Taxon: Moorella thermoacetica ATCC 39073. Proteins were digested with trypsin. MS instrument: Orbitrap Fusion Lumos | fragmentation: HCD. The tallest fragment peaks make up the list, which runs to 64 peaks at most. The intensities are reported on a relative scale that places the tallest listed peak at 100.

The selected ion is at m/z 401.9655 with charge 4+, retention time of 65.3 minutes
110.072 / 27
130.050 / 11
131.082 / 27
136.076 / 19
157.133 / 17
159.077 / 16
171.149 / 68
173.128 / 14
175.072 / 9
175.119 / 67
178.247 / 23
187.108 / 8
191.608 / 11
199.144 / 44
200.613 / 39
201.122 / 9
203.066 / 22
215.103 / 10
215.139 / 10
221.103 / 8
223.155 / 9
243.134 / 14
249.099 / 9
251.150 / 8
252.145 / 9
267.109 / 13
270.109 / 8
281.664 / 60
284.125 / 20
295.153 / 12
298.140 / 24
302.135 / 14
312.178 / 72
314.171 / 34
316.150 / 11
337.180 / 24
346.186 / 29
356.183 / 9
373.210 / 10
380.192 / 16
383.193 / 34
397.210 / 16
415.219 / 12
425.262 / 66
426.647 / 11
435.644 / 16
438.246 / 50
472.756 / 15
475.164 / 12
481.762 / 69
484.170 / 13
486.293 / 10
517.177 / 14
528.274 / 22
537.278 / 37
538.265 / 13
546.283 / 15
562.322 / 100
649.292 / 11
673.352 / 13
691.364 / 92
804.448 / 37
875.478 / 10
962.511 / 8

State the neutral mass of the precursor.
Computed: 1603.833 Da. Method: (m/z − 1.00728) × 4.

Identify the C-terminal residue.
R = arginine.

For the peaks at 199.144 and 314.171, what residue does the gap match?
The gap amounts to 115.027; the matching residue is aspartate (D) at residue mass 115.027.

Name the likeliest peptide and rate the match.
VVDSLESALEHIHR
Estimated confidence: 0.99

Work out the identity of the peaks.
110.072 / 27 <immonium H>
130.050 / 11 <n/a>
131.082 / 27 <internal-SA-CO>
136.076 / 19 <n/a>
157.133 / 17 <n/a>
159.077 / 16 <internal-SA>
171.149 / 68 <a2>
173.128 / 14 <internal-SL-CO>
175.072 / 9 <internal-DS-CO>
175.119 / 67 <y1>
178.247 / 23 <n/a>
187.108 / 8 <internal-VD-CO>
191.608 / 11 <n/a>
199.144 / 44 <b2>
200.613 / 39 <n/a>
201.122 / 9 <internal-SL>
203.066 / 22 <internal-DS>
215.103 / 10 <internal-VD>
215.139 / 10 <internal-LE-CO>
221.103 / 8 <n/a>
223.155 / 9 <internal-HI-CO>
243.134 / 14 <internal-LE>
249.099 / 9 <internal-EH-H2O>
251.150 / 8 <internal-HI>
252.145 / 9 <n/a>
267.109 / 13 <internal-EH>
270.109 / 8 <n/a>
281.664 / 60 <y4++>
284.125 / 20 <internal-VDS-H2O>
295.153 / 12 <y2-NH3>
298.140 / 24 <internal-DSL-H2O>
302.135 / 14 <internal-VDS>
312.178 / 72 <y2>
314.171 / 34 <b3>
316.150 / 11 <internal-DSL>
337.180 / 24 <y5-H2O++>
346.186 / 29 <y5++>
356.183 / 9 <n/a>
373.210 / 10 <n/a>
380.192 / 16 <internal-LEH>
383.193 / 34 <b4-H2O>
397.210 / 16 <n/a>
415.219 / 12 <internal-VDSL>
425.262 / 66 <y3>
426.647 / 11 <n/a>
435.644 / 16 <n/a>
438.246 / 50 <y7++>
472.756 / 15 <y8-H2O++>
475.164 / 12 <n/a>
481.762 / 69 <y8++>
484.170 / 13 <n/a>
486.293 / 10 <n/a>
517.177 / 14 <n/a>
528.274 / 22 <n/a>
537.278 / 37 <y9-H2O++>
538.265 / 13 <n/a>
546.283 / 15 <y9++>
562.322 / 100 <y4>
649.292 / 11 <n/a>
673.352 / 13 <y5-H2O>
691.364 / 92 <y5>
804.448 / 37 <y6>
875.478 / 10 <y7>
962.511 / 8 <y8>

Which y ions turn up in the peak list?
y1, y2, y3, y4, y5, y6, y7, y8 and y9.

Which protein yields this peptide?
Gamma-glutamyl phosphate reductase (proA, Q2RKZ6), residues 323 to 336 (not unique: other genes encoding it, 1).